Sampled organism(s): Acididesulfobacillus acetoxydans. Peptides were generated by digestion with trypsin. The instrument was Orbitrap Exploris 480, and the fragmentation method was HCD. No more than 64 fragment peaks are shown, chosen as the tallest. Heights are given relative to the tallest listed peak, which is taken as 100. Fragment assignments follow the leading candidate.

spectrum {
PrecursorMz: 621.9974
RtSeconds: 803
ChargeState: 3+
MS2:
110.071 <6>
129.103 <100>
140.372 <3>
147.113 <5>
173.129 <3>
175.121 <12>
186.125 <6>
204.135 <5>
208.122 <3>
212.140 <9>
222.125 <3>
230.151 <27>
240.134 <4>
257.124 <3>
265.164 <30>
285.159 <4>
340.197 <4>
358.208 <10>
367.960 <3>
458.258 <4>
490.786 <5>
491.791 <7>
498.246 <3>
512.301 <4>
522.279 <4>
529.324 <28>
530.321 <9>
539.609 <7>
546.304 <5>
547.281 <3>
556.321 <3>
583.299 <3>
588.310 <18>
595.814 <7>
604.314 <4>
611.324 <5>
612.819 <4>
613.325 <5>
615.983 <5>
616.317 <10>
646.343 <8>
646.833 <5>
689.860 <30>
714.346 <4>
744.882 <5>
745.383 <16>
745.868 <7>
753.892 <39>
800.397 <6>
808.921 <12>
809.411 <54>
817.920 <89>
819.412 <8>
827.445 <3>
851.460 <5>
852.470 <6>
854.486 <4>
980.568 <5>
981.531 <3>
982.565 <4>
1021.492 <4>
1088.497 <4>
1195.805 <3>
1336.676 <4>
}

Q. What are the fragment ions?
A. 175.121 [y1], 529.324 [y4], 265.164 [y4^2+], 458.258 [y8^2+], 522.279 [y9^2+], 595.814 [y10^2+], 646.343 [y11^2+], 689.860 [y12^2+], 753.892 [y13^2+], 817.920 [y14^2+], 588.310 [y15^3+], 230.151 [b2], 358.208 [b3], 208.122 [y3-17^2+], 512.301 [y4-17], 714.346 [y6-17], 827.445 [y7-17], 744.882 [y13-18^2+], 745.383 [y13-17^2+], 808.921 [y14-18^2+], 809.411 [y14-17^2+], 212.140 [b2-18], 340.197 [b3-18], 615.983 [p-18^3+], 616.317 [p-17^3+], 257.124 [int. QQ]

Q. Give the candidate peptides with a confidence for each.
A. TKQQSTFQALSDPTRR - 0.99